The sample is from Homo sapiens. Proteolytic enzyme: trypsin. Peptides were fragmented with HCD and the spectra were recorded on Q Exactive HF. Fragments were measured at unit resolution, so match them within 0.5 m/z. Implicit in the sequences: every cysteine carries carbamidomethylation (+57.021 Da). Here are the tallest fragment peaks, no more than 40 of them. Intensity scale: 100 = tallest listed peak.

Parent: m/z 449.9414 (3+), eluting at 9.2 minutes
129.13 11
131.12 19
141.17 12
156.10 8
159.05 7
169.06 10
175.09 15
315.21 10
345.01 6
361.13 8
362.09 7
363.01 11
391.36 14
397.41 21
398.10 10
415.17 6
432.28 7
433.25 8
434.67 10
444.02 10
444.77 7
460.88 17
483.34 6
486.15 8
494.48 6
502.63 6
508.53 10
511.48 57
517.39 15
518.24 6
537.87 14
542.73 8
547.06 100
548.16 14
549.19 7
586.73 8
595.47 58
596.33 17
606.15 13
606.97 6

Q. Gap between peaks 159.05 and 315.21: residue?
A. For a gap of 156.16, the match is arginine (R), with residue mass 156.10.

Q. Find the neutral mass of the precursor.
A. It comes to 1346.802 Da, via (m/z − 1.00728) × 3.

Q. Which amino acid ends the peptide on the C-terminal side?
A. Residue: arginine (R).

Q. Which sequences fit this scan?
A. SARSVILIFSVR - good

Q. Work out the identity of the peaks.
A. 131.12 is a2; 159.05 is b2; 175.09 is y1; 315.21 is b3; 361.13 is y3; 397.41 is y10^3; 444.02 is parent-H2O^3; 483.34 is b5-H2O; 494.48 is b9^2; 508.53 is y4 or y9-H2O^2; 517.39 is y9^2; 537.87 is b10^2; 595.47 is y10^2